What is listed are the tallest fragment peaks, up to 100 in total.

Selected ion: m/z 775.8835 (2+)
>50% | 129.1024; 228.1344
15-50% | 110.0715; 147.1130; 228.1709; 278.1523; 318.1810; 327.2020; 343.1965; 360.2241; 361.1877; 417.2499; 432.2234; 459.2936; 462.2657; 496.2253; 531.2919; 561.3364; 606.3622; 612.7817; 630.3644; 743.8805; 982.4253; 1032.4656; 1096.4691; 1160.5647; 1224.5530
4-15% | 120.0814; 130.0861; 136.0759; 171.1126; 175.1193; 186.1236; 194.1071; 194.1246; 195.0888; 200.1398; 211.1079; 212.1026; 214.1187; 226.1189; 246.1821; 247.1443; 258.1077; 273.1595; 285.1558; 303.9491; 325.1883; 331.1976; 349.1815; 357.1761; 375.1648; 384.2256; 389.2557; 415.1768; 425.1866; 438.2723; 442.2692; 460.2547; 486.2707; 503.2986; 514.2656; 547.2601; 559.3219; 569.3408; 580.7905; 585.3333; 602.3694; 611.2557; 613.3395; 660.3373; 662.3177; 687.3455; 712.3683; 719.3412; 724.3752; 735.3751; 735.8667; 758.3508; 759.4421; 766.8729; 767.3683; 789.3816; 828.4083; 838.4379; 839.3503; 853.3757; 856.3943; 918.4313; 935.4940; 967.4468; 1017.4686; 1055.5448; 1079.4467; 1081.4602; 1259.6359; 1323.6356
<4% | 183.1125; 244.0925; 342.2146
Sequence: LNVKNEELDAM[Oxidation]MK
Reliability: probable
PTMs: oxidation on M11; Elemental formula: C64H111N17O23S2; Calculated mass: 1549.7480 Da; Precursor mass error: +2.9 ppm; Explained intensity: 46%; Cleavages seen: 11 of 12; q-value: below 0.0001; Residues the ladder does not order: E7-L8
Annotation: 228.1344 -> b2, 129.1024 -> y1-H2O, 1096.4691 -> y9, 743.8805 -> p-CH4SO 2+, 1032.4656 -> y9-CH4SO, 496.2253 -> y4, 1160.5647 -> y10-CH4SO, 147.1130 -> y1, 361.1877 -> y3-CH4SO, 327.2020 -> b3, 278.1523 -> y2, 982.4253 -> y8, 612.7817 -> y10 2+, 1224.5530 -> y10, 853.3757 -> y7, 611.2557 -> y5, 789.3816 -> y7-CH4SO, 662.3177 -> y11 2+, 660.3373 -> y6-CH4SO, 767.3683 -> p-NH3 2+, 425.1866 -> y3, 130.0861 -> y1-NH3, 719.3412 -> y12 2+, 211.1079 -> b2-NH3, 1323.6356 -> y11, 200.1398 -> a2, 1259.6359 -> y11-CH4SO, 766.8729 -> p-H2O 2+, 1079.4467 -> y9-NH3, 569.3408 -> b5, 438.2723 -> b4-NH3, 1055.5448 -> b9, 342.2146 -> internal NVK

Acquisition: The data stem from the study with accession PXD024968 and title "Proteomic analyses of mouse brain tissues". The sample analysed here came from Mus musculus. Digestion enzyme: trypsin. Precursors were fragmented using HCD; instrument: Q Exactive HF.